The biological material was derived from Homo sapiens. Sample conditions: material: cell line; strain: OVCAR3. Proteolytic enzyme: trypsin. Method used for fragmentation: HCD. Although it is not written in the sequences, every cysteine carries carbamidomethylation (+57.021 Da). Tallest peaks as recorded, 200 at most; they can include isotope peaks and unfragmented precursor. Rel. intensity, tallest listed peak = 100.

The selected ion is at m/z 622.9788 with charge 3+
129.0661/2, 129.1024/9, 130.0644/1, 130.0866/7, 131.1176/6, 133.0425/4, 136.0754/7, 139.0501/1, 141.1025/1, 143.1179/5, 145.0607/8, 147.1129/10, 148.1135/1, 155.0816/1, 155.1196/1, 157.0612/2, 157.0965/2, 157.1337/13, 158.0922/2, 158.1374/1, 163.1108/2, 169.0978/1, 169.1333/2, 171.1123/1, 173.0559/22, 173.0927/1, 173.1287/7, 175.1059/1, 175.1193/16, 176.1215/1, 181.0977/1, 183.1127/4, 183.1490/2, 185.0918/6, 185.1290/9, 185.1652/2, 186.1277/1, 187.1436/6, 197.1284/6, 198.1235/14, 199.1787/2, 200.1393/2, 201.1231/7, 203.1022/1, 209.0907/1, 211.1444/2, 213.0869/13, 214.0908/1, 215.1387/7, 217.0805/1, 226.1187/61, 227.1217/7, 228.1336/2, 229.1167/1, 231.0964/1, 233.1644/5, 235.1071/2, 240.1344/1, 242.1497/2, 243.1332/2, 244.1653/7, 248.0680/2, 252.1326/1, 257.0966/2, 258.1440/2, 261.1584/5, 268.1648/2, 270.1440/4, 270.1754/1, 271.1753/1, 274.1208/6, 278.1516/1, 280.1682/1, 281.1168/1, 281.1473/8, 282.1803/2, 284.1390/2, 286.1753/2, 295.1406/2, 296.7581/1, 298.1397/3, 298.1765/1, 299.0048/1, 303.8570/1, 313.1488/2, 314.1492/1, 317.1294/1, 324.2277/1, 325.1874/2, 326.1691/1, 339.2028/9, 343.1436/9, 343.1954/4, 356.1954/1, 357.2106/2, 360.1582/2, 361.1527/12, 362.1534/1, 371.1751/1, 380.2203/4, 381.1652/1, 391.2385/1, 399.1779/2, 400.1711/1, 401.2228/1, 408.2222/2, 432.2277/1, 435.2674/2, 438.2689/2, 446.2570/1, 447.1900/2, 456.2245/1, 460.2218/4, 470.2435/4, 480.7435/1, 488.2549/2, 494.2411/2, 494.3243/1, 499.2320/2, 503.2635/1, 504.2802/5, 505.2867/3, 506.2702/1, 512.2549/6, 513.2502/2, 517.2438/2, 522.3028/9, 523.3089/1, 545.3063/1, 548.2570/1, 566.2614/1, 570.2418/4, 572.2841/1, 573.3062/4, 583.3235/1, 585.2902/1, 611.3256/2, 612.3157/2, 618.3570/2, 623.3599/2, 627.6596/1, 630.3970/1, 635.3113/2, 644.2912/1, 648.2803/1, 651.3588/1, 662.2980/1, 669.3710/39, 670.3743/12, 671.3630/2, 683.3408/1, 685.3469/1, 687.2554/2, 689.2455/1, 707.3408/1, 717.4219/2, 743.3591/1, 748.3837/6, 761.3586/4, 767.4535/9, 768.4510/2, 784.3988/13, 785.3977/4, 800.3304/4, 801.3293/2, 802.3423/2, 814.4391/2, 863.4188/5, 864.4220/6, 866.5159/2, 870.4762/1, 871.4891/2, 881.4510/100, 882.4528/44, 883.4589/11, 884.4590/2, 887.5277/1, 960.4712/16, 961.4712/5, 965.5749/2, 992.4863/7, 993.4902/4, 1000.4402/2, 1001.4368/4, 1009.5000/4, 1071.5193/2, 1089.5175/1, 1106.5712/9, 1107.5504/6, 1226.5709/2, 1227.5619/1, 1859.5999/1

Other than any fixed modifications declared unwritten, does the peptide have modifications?
Negative.

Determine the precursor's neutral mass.
Multiplying (m/z − 1.00728) by 3 gives a neutral mass of 1865.915 Da.

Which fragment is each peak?
y1 +R (175.1193), y3 +FL (435.2674), y4 +S (522.3028), y5 +F (669.3710), y6 +D (784.3988), y7 +P (881.4510), y8 +Q (1009.5000), y9 +P (1106.5712), b2 +IC (274.1208), b3 +S (361.1527), b5 +LV (573.3062), b7 +GM (761.3586), y1-NH3 (158.0922), y2-NH3 (271.1753), y5-H2O (651.3588), y7-NH3 (864.4220), y7-H2O++ (432.2277), y8-NH3 (992.4863), b3-H2O (343.1436), b4-H2O (456.2245), b6-H2O (612.3157), b7-H2O (743.3591), int(SLVG) (357.2106), int(LVGM) (401.2228), int(PDFS) (447.1900), int(CSLV) (460.2218), int(PDFSFL) (707.3408), imm(C(cam)) (133.0425), y1 iso1 (176.1215), b3 iso1 (362.1534), y4 iso1 (523.3089), y5 iso1 (670.3743), y6 iso1 (785.3977), y7 iso1 (882.4528), y7 iso2 (883.4589), y7 iso3 (884.4590), y8-NH3 iso1 (993.4902)

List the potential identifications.
1. ICSLVGMPQPDFSFLR 99%

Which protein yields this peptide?
5'-3' exoribonuclease 1 (XRN1, Q8IZH2), residues 1449 to 1464.

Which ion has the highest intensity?
Peak at m/z 881.4510, assigned y7: the last 7 residues (PDFSFLR), charge 1+.

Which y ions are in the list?
y1, y3, y4, y5, y6, y7, y8 and y9.